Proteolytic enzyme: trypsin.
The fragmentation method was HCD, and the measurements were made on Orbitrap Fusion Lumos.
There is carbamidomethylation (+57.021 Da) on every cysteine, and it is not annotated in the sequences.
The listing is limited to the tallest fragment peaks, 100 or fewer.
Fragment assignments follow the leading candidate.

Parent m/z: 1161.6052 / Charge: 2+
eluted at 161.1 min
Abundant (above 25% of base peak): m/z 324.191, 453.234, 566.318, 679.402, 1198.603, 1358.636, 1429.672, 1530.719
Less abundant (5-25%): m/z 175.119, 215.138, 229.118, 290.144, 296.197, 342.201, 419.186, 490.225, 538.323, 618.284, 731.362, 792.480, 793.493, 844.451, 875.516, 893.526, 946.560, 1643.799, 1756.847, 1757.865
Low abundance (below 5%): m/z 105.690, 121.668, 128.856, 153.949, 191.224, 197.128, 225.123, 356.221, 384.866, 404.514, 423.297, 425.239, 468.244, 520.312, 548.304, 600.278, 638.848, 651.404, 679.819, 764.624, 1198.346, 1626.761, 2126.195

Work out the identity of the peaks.
175.12 y1 +R; 290.14 y2 +D; 419.19 y3 +E; 490.23 y4 +A; 618.28 y5 +Q; 731.36 y6 +I; 844.45 y7 +L; 1198.60 y10 +PQE; 1358.64 y11 +C; 679.82 y11 2+; 1429.67 y12 +A; 1530.72 y13 +T; 1643.80 y14 +L; 225.12 b2 +[-17.0265]-QL; 324.19 b3 +V; 453.23 b4 +E; 566.32 b5 +I; 679.40 b6 +I; 792.48 b7 +L; 893.53 b8 +T; 600.28 y5-H2O; 548.30 b5-H2O; 875.52 b8-H2O; 946.56 b9-H2O; 197.13 a2; 296.20 a3; 425.24 a4; 538.32 a5; 651.40 a6; 215.14 int(LT); 229.12 int(VE); 342.20 int(LVE); 468.24 int(PQEL)

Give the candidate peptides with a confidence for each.
[-17.0265]-QLVEIILTACPQELIQAEDR (very strong)

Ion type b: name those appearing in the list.
b2, b3, b4, b5, b6, b7 and b8.

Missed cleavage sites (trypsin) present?
It has none.

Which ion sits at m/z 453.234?
m/z: 453.234 | Ion: b4 | Description: the first 4 residues (QLVE), charge 1+

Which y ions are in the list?
y1, y2, y3, y4, y5, y6, y7, y10, y11, y12, y13 and y14.